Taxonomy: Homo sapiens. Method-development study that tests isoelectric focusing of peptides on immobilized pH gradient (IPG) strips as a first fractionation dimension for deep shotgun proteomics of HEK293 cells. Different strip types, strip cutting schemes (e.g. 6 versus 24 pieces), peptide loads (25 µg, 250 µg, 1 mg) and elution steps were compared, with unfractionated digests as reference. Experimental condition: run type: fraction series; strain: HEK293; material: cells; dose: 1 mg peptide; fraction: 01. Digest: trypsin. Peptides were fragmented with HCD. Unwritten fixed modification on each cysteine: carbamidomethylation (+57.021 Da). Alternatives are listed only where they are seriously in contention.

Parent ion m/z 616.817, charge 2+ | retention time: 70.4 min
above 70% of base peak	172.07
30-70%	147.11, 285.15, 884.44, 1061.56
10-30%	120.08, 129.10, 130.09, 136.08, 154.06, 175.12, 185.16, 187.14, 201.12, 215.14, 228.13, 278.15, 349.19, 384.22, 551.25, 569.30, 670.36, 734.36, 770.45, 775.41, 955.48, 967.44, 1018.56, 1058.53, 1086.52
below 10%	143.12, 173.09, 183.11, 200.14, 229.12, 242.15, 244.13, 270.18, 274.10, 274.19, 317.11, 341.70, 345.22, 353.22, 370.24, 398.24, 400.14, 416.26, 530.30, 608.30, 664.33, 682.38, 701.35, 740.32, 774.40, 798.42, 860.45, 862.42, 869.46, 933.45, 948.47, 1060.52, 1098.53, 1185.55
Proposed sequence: (+42.01)-EIGNIISDAMK
Confidence in the match: probable
Species: Homo sapiens
What each peak is: 285.15 internal IGN; 884.44 b8; 1061.56 y10; 147.11 y1; 955.48 b9; 129.10 y1-H2O; 130.09 y1-NH3; 569.30 b5; 551.25 y5; 349.19 y3; 278.15 y2; 1086.52 b10; 664.33 y6; 948.47 y9; 398.24 internal IGNI; 682.38 b6; 608.30 precursor-NH3^2+; 274.10 internal SDA